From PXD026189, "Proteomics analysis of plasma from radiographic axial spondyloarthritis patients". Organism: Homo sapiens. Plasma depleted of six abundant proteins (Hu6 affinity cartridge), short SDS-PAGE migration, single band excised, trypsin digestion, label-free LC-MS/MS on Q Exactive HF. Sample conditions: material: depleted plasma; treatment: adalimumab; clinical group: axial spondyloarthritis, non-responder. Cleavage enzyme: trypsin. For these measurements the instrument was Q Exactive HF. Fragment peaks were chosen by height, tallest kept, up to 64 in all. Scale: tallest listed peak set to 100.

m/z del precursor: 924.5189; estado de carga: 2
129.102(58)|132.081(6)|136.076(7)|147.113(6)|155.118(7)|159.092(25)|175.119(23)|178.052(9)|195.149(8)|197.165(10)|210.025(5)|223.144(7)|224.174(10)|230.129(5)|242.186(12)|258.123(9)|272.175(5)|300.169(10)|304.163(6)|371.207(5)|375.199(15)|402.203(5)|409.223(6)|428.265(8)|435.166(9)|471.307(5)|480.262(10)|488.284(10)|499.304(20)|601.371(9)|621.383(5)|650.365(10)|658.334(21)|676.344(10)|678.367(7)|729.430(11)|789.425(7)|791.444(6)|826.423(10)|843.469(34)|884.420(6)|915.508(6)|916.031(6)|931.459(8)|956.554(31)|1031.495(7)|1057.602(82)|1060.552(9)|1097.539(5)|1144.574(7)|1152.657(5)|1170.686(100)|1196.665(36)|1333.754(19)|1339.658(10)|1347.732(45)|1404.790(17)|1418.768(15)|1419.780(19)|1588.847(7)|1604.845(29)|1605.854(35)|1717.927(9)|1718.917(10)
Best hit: KLW(ox)AYLTINQLLAER
Estimated probability: 0.75
Runners-up: none of these 0.25
Interpreted peaks:
129.102(58) "unknown"|132.081(6) "unknown"|136.076(7) "Imm-Y"|147.113(6) "unknown"|155.118(7) "unknown"|159.092(25) "Imm-W"|175.119(23) "y1+"|178.052(9) "unknown"|195.149(8) "unknown"|197.165(10) "unknown"|210.025(5) "unknown"|223.144(7) "unknown"|224.174(10) "b2-H2O+"|230.129(5) "unknown"|242.186(12) "b2+"|258.123(9) "unknown"|272.175(5) "unknown"|300.169(10) "unknown"|304.163(6) "y2+"|371.207(5) "unknown"|375.199(15) "y3+"|402.203(5) "unknown"|409.223(6) "unknown"|428.265(8) "unknown"|435.166(9) "unknown"|471.307(5) "unknown"|480.262(10) "unknown"|488.284(10) "y4+"|499.304(20) "unknown"|601.371(9) "y5+"|621.383(5) "unknown"|650.365(10) "a5+"|658.334(21) "unknown"|676.344(10) "unknown"|678.367(7) "b5+"|729.430(11) "y6+"|789.425(7) "unknown"|791.444(6) "b6+"|826.423(10) "unknown"|843.469(34) "y7+"|884.420(6) "unknown"|915.508(6) "p-H2O++"|916.031(6) "unknown"|931.459(8) "unknown"|956.554(31) "y8+"|1031.495(7) "unknown"|1057.602(82) "y9+"|1060.552(9) "unknown"|1097.539(5) "unknown"|1144.574(7) "unknown"|1152.657(5) "unknown"|1170.686(100) "y10+"|1196.665(36) "unknown"|1333.754(19) "y11+"|1339.658(10) "unknown"|1347.732(45) "unknown"|1404.790(17) "y12+"|1418.768(15) "unknown"|1419.780(19) "unknown"|1588.847(7) "y13-H2O+"|1604.845(29) "unknown"|1605.854(35) "unknown"|1717.927(9) "unknown"|1718.917(10) "unknown"